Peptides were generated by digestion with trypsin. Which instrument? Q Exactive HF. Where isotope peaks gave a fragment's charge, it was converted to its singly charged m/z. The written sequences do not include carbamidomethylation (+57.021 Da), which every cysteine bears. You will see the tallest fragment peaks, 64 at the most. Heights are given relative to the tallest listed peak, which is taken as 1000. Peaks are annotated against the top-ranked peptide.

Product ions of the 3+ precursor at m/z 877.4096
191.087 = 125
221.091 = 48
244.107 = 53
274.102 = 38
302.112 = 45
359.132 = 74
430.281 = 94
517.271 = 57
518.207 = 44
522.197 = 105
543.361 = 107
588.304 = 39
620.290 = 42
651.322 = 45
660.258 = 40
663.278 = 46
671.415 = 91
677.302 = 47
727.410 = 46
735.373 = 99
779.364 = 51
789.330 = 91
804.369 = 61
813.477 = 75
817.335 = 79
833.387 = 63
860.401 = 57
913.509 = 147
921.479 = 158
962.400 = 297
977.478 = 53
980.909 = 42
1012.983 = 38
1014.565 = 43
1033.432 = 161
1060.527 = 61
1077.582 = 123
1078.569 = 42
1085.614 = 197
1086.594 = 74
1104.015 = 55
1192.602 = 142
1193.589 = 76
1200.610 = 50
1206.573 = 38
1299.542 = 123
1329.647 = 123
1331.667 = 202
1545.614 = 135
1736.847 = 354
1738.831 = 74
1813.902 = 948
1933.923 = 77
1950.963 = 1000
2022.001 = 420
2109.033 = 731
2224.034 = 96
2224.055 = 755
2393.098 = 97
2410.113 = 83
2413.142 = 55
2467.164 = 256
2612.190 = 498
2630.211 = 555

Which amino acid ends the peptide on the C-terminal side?
Arginine, written R.

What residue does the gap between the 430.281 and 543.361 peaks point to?
The separation is 113.080, consistent with leucine or isoleucine (L/I) at residue mass 113.084.

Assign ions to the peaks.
[(430.281, "y4"), (543.361, "y5 +I"), (671.415, "y6 +Q"), (913.509, "y8 +NQ"), (1014.565, "y9 +T"), (1085.614, "y10 +A"), (1200.610, "y11 +D"), (1331.667, "y12 +M"), (1813.902, "y17"), (1950.963, "y18 +H"), (2022.001, "y19 +A"), (2109.033, "y20 +S"), (2224.055, "y21 +D"), (2410.113, "y22 +W"), (2467.164, "y23 +G"), (221.091, "b2 +YG"), (522.197, "b4 +WD"), (817.335, "b7 +SAH"), (1299.542, "b12"), (1545.614, "b14 +MD"), (1738.831, "y16-H2O"), (1933.923, "y18-NH3"), (1104.015, "y21-NH3++"), (2393.098, "y22-NH3"), (789.330, "a7"), (2630.211, "precursor"), (244.107, "GW internal"), (274.102, "DSA internal"), (302.112, "WD internal"), (359.132, "GWD internal")]

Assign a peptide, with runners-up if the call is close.
#1 YGWDSAHGGRPDMDATNQQIAAIR (confident)

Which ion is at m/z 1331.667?
The ion at m/z 1331.667 is y12, corresponding to the last 12 residues (MDATNQQIAAIR), charge 1+.